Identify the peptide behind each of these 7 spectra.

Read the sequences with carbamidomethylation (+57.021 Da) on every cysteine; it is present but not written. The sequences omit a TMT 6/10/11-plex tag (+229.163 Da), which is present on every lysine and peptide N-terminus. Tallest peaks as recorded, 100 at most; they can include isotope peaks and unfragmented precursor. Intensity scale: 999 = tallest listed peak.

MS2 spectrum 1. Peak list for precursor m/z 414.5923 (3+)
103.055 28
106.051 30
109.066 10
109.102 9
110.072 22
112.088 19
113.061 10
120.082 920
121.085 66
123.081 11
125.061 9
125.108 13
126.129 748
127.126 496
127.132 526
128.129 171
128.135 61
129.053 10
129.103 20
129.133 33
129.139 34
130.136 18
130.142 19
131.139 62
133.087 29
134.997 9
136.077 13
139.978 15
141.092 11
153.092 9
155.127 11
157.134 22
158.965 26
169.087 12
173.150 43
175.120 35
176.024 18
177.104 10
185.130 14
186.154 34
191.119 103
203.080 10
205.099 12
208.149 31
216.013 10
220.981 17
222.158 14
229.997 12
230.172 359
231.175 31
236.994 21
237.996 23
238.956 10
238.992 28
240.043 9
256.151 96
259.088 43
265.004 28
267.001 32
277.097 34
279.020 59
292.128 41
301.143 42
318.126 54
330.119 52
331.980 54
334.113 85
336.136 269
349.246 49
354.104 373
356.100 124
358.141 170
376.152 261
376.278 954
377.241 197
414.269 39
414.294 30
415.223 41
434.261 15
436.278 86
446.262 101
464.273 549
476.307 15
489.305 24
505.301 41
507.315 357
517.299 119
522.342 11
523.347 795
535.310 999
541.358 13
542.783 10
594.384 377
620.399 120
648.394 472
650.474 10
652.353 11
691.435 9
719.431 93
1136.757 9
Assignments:
* 120.082 = immonium F
* 121.085 = immonium F M+1
* 126.129 = reporter
* 127.126 = reporter
* 127.132 = reporter
* 128.129 = reporter
* 128.135 = reporter
* 129.133 = reporter
* 129.139 = reporter
* 130.136 = reporter
* 130.142 = reporter
* 131.139 = reporter
* 157.134 = int AL-CO
* 185.130 = int AL
* 230.172 = whole tag
* 231.175 = whole tag M+1
* 349.246 = a1
* 376.278 = y1
* 377.241 = b1
* 436.278 = a2
* 446.262 = b2-H2O
* 464.273 = b2
* 507.315 = a3
* 517.299 = b3-H2O
* 523.347 = y2
* 535.310 = b3
* 594.384 = y3
* 620.399 = a4
* 648.394 = b4
* 691.435 = a5
* 719.431 = b5
Plausible peptides:
- FSALAFK	near certain
Mods: only the fixed ones
Precursor mass error: -2.8 ppm
Source protein: Elongation factor G (fusA, Q0K611)
Protein positions: 317-323
Measured neutral mass: 1240.755 Da

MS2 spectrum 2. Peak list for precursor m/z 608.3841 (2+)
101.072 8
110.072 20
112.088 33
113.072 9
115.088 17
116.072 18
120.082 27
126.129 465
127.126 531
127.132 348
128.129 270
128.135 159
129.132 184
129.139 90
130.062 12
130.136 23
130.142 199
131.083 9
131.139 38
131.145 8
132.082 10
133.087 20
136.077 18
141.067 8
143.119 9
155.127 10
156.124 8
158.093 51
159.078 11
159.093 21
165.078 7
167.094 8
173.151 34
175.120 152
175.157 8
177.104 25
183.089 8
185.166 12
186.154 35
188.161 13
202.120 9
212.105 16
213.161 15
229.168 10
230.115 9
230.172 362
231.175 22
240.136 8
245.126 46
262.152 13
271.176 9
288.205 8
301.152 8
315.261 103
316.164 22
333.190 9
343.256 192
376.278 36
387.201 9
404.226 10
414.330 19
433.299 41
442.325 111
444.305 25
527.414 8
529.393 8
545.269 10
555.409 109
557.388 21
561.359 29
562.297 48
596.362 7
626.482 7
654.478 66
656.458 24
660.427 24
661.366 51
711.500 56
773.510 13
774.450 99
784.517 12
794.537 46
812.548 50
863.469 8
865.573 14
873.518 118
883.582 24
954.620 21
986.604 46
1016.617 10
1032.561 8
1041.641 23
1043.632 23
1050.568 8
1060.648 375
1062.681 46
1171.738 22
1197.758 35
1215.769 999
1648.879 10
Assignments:
* 112.088 = immonium R-NH3
* 126.129 = reporter
* 127.126 = reporter
* 127.132 = reporter
* 128.129 = reporter
* 128.135 = reporter
* 129.132 = reporter
* 129.139 = reporter
* 130.136 = reporter
* 130.142 = reporter
* 131.139 = reporter
* 131.145 = reporter
* 158.093 = y1-NH3
* 175.120 = y1
* 212.105 = int GTA-H2O
* 230.115 = int GTA
* 230.172 = whole tag
* 231.175 = whole tag M+1
* 245.126 = y2-NH3
* 262.152 = y2
* 301.152 = int GTAA
* 315.261 = a1
* 316.164 = y3-NH3
* 333.190 = y3
* 343.256 = b1
* 387.201 = y4-NH3
* 404.226 = y4
* 414.330 = a2
* 442.325 = b2
* 527.414 = a3
* 545.269 = y6-NH3
* 555.409 = b3
* 562.297 = y6
* 626.482 = a4
* 654.478 = b4
* 661.366 = y7
* 711.500 = b5
* 774.450 = y8
* 794.537 = b6-H2O
* 812.548 = b6
* 865.573 = b7-H2O
* 873.518 = y9
* 883.582 = b7
* 954.620 = b8
* 1215.769 = p
Plausible peptides:
- LVLVGTAASR	near certain
Mods: only the fixed ones
Precursor mass error: -1.1 ppm
Source protein: Alpha/beta hydrolase (H16_A0301, Q0KEW9)
Protein positions: 140-149
Measured neutral mass: 1214.754 Da

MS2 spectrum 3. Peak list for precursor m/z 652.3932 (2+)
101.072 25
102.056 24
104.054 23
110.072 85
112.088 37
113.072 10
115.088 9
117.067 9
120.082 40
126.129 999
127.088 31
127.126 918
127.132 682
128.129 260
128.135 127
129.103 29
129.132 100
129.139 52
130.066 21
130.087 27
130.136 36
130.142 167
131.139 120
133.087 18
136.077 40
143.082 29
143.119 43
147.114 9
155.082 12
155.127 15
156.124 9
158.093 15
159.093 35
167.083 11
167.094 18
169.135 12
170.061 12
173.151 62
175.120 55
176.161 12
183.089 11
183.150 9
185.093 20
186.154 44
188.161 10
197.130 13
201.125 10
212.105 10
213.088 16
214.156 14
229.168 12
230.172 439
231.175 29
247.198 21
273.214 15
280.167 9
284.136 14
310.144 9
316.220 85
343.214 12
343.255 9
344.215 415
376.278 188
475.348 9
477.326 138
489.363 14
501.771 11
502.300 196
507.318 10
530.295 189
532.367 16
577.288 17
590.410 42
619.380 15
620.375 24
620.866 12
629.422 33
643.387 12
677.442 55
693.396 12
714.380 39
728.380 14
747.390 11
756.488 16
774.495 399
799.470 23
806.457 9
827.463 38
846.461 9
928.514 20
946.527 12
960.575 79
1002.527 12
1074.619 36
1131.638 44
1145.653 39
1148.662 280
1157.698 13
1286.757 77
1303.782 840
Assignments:
* 126.129 = reporter
* 127.126 = reporter
* 127.132 = reporter
* 128.129 = reporter
* 128.135 = reporter
* 129.132 = reporter
* 129.139 = reporter
* 130.136 = reporter
* 130.142 = reporter
* 131.139 = reporter
* 159.093 = immonium W
* 230.172 = whole tag
* 231.175 = whole tag M+1
* 316.220 = a1
* 344.215 = b1
* 376.278 = y1
* 477.326 = y2
* 502.300 = a2
* 530.295 = b2
* 590.410 = y3
* 643.387 = p-H2O++
* 677.442 = y4
* 714.380 = b4
* 756.488 = y5-H2O
* 774.495 = y5
* 799.470 = a5
* 827.463 = b5
* 928.514 = b6
* 960.575 = y6
* 1303.782 = p
Plausible peptides:
- NWPSITK	near certain
Mods: only the fixed ones
Precursor mass error: +1.3 ppm
Source protein: Ferredoxin (H16_A2591, Q0K8J7)
Protein positions: 78-84
Measured neutral mass: 1302.772 Da

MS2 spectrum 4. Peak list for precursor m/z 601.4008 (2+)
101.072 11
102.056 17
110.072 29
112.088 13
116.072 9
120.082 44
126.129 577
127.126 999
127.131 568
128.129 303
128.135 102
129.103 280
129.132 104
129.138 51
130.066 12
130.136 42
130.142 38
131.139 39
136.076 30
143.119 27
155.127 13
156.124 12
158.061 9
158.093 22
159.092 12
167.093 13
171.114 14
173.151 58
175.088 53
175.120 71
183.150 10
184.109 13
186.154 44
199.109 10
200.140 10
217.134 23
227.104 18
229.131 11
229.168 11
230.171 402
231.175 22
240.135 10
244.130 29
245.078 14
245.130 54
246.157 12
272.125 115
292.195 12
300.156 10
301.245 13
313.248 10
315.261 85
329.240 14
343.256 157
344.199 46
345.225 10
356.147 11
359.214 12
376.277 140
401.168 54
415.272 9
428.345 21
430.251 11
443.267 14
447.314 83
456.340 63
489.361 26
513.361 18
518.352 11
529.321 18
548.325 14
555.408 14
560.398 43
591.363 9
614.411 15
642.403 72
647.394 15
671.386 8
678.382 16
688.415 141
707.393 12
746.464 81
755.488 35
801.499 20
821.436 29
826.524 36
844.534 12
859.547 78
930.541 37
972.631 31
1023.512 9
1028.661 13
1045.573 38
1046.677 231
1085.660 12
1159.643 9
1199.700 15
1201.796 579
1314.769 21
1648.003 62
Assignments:
* 102.056 = immonium E
* 126.129 = reporter
* 127.126 = reporter
* 127.131 = reporter
* 128.129 = reporter
* 128.135 = reporter
* 129.132 = reporter
* 129.138 = reporter
* 130.136 = reporter
* 130.142 = reporter
* 131.139 = reporter
* 230.171 = whole tag
* 231.175 = whole tag M+1
* 300.156 = int IGE
* 315.261 = a1
* 343.256 = b1
* 345.225 = y4++
* 376.277 = y1
* 428.345 = a2
* 447.314 = y2
* 456.340 = b2
* 513.361 = b3
* 560.398 = y3
* 614.411 = a4
* 642.403 = b4
* 746.464 = y5
* 755.488 = b5
* 826.524 = b6
* 859.547 = y6
* 1201.796 = p
Plausible peptides:
- LIGEIAK	very likely
Mods: only the fixed ones
Precursor mass error: +1.9 ppm
Source protein: Transaldolase (tal, Q0K979)
Protein positions: 312-318
Measured neutral mass: 1200.787 Da

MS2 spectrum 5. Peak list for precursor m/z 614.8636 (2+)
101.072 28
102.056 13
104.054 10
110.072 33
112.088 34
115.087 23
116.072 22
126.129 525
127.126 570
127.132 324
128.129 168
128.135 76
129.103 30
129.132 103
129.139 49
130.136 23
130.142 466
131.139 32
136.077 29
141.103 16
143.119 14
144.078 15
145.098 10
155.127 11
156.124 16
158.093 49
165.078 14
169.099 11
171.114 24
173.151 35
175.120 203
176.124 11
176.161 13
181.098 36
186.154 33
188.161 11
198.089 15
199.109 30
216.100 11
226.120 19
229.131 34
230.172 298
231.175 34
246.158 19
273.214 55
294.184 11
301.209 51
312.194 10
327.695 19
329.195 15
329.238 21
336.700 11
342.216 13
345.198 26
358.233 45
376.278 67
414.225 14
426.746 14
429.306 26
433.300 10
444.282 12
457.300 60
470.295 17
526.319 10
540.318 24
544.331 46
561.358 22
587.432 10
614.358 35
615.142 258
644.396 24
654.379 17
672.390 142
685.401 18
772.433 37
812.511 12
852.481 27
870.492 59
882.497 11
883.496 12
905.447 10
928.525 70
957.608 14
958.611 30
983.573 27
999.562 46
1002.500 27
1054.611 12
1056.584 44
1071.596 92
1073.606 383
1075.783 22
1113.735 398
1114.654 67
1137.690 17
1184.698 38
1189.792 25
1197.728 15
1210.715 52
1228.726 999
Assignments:
* 101.072 = immonium Q
* 112.088 = immonium R-NH3
* 126.129 = reporter
* 127.126 = reporter
* 127.132 = reporter
* 128.129 = reporter
* 128.135 = reporter
* 129.132 = reporter
* 129.139 = reporter
* 130.136 = reporter
* 130.142 = reporter
* 131.139 = reporter
* 158.093 = y1-NH3
* 175.120 = y1
* 176.124 = y1 M+1
* 229.131 = y2-NH3
* 230.172 = whole tag
* 231.175 = whole tag M+1
* 246.158 = y2
* 273.214 = a1
* 294.184 = int PTI-H2O
* 301.209 = b1
* 312.194 = int PTI
* 342.216 = y3-NH3
* 358.233 = b2
* 429.306 = a3
* 457.300 = b3
* 526.319 = b4-H2O
* 540.318 = y5-NH3
* 544.331 = b4
* 644.396 = a5
* 654.379 = b5-H2O
* 672.390 = b5
* 685.401 = y6
* 772.433 = y7
* 852.481 = b7-H2O
* 870.492 = b7
* 928.525 = y9
* 983.573 = b8
* 1054.611 = b9
* 1228.726 = p
Plausible peptides:
- AGVSQPTIAR	near certain
Mods: only the fixed ones
Precursor mass error: -1.0 ppm
Source protein: SIS domain-containing protein (H16_A1177, Q0KCF3)
Protein positions: 42-51
Measured neutral mass: 1227.713 Da

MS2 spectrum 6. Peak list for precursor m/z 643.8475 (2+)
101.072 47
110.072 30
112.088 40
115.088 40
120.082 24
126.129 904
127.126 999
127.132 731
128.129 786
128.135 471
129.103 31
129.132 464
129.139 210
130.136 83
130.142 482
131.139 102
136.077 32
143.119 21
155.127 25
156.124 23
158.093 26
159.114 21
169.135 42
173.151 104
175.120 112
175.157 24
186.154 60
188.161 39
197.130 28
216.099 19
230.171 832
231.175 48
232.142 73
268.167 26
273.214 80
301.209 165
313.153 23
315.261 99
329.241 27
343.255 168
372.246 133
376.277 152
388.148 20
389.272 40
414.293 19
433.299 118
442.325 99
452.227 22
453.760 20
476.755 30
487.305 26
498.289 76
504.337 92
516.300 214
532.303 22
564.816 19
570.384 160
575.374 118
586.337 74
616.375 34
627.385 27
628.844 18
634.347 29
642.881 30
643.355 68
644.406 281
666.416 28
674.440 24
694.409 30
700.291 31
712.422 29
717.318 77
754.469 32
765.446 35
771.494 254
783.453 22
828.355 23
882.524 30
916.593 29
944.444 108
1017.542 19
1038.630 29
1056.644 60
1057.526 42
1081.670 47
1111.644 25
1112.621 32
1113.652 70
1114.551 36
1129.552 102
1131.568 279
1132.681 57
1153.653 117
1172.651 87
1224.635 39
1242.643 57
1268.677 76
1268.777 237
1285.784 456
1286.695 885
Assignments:
* 101.072 = immonium Q
* 112.088 = immonium R-NH3
* 126.129 = reporter
* 127.126 = reporter
* 127.132 = reporter
* 128.129 = reporter
* 128.135 = reporter
* 129.132 = reporter
* 129.139 = reporter
* 130.136 = reporter
* 130.142 = reporter
* 131.139 = reporter
* 230.171 = whole tag
* 231.175 = whole tag M+1
* 315.261 = a1
* 343.255 = b1
* 388.148 = y3-NH3
* 442.325 = b2
* 570.384 = b3
* 700.291 = y6-NH3
* 717.318 = y6
* 754.469 = b5
* 828.355 = y7-NH3
* 882.524 = b6
* 944.444 = y8
* 1038.630 = b7
* 1153.653 = b8
* 1286.695 = p
Plausible peptides:
- IVQPSQRDD	very likely
Mods: only the fixed ones
Precursor mass error: -1.9 ppm
Measured neutral mass: 1285.680 Da

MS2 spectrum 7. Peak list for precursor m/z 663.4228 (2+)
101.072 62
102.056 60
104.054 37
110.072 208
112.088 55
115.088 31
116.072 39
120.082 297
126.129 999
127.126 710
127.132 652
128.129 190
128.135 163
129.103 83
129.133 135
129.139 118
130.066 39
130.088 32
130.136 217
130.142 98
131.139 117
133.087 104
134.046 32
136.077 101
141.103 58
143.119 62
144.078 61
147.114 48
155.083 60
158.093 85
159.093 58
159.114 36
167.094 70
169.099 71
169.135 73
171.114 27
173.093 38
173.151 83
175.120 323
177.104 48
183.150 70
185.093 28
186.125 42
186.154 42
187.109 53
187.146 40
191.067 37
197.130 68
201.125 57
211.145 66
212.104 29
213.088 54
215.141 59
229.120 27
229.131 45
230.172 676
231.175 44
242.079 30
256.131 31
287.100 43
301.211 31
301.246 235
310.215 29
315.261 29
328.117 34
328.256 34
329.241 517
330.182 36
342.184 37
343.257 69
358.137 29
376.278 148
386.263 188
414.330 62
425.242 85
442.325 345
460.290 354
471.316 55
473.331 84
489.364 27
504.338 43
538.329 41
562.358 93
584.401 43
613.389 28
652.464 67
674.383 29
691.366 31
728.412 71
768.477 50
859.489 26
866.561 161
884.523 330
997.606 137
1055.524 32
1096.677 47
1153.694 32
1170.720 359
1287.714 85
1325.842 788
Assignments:
* 112.088 = immonium R-NH3
* 126.129 = reporter
* 127.126 = reporter
* 127.132 = reporter
* 128.129 = reporter
* 128.135 = reporter
* 129.133 = reporter
* 129.139 = reporter
* 130.136 = reporter
* 130.142 = reporter
* 131.139 = reporter
* 158.093 = y1-NH3
* 175.120 = y1
* 229.131 = y2-NH3
* 230.172 = whole tag
* 231.175 = whole tag M+1
* 301.246 = a1
* 310.215 = int PIV
* 329.241 = b1
* 330.182 = y3-NH3
* 414.330 = a2
* 425.242 = int PIVD
* 442.325 = b2
* 460.290 = y4
* 538.329 = int PIVDI
* 652.464 = b4
* 674.383 = y6
* 866.561 = b6
* 884.523 = y8
* 997.606 = y9
* 1325.842 = p
Plausible peptides:
- VIPIVDITAR	near certain
Mods: only the fixed ones
Precursor mass error: +2.2 ppm
Source protein: Heat-inducible transcription repressor HrcA (hrcA, Q0KCJ7)
Protein positions: 326-335
Measured neutral mass: 1324.831 Da

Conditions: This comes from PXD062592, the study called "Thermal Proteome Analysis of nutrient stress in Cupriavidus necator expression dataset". Sample organism: Cupriavidus necator H16. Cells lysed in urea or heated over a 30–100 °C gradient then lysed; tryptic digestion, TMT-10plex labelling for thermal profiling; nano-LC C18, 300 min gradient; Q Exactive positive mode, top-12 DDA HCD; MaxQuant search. Peptides were generated by digestion with trypsin. The instrument used was Q Exactive. Note that fragments of known charge are reported as if singly charged.